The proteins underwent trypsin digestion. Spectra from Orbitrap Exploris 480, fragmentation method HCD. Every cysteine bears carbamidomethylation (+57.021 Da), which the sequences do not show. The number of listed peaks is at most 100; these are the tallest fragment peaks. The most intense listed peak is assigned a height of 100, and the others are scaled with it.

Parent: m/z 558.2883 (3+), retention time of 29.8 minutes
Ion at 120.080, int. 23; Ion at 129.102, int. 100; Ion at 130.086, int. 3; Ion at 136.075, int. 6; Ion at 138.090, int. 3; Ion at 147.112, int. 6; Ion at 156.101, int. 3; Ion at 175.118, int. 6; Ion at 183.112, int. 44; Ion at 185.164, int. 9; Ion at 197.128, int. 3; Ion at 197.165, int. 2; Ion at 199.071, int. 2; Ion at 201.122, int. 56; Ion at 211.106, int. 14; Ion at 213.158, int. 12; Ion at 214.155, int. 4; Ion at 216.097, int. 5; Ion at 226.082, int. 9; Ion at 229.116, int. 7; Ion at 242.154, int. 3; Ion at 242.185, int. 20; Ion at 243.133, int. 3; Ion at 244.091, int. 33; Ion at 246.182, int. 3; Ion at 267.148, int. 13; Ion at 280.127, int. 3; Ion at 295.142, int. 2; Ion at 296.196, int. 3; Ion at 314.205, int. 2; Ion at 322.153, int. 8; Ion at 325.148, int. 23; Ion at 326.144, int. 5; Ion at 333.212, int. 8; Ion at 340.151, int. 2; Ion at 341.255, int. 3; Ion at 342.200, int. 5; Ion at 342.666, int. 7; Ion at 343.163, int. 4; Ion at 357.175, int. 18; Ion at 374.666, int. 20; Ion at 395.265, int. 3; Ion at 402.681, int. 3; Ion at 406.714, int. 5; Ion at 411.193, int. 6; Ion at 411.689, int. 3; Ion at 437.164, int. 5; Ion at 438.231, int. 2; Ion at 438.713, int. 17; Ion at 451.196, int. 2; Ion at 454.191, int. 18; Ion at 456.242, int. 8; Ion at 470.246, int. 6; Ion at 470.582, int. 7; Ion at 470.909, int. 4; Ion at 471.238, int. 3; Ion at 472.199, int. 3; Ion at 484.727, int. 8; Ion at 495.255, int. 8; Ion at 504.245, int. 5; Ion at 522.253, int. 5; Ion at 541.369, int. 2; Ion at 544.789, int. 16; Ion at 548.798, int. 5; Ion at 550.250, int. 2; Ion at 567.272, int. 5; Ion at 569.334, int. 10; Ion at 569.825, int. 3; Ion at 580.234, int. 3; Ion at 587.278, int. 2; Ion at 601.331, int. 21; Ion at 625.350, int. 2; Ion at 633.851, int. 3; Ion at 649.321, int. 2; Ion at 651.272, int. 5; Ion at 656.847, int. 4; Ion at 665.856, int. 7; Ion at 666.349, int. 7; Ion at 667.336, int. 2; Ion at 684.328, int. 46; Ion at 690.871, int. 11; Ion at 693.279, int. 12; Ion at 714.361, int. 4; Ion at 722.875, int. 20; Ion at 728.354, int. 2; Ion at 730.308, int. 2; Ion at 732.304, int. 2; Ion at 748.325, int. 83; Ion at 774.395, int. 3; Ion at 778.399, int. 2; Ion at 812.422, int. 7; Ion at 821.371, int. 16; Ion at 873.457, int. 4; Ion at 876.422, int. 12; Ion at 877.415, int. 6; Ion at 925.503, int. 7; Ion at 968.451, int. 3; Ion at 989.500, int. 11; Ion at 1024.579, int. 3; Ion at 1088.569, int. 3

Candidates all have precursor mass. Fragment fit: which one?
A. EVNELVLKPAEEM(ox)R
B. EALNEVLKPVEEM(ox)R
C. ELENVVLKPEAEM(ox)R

A; EVNELVLKPAEEM(ox)R.

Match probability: 99%
Interpreted peaks:
  175.118 y1
  201.122 a2
  211.106 b2-H2O
  229.116 b2
  322.153 y2
  325.148 b3-H2O
  326.144 y5++
  341.255 int(VLK)
  342.200 int(ELV)
  342.666 y6-CH4SO++
  343.163 b3
  357.175 int(NEL)
  374.666 y6++
  406.714 y7-CH4SO++
  438.713 y7++
  451.196 y3
  454.191 b4-H2O
  456.242 int(VNEL)
  472.199 b4
  495.255 y8++
  544.789 y9++
  567.272 b5-H2O
  569.334 y10-CH4SO++
  580.234 y4
  587.278 y5-CH4SO
  601.331 y10++
  633.851 y11-CH4SO++
  651.272 y5
  656.847 y11-H2O++
  665.856 y11++
  666.349 b6-H2O
  667.336 b6-NH3
  684.328 y6-CH4SO
  690.871 y12-CH4SO++
  714.361 y12-NH3++
  722.875 y12++
  730.308 y6-H2O
  748.325 y6
  812.422 y7-CH4SO
  876.422 y7
  925.503 y8-CH4SO
  989.500 y8
  1024.579 y9-CH4SO
  1088.569 y9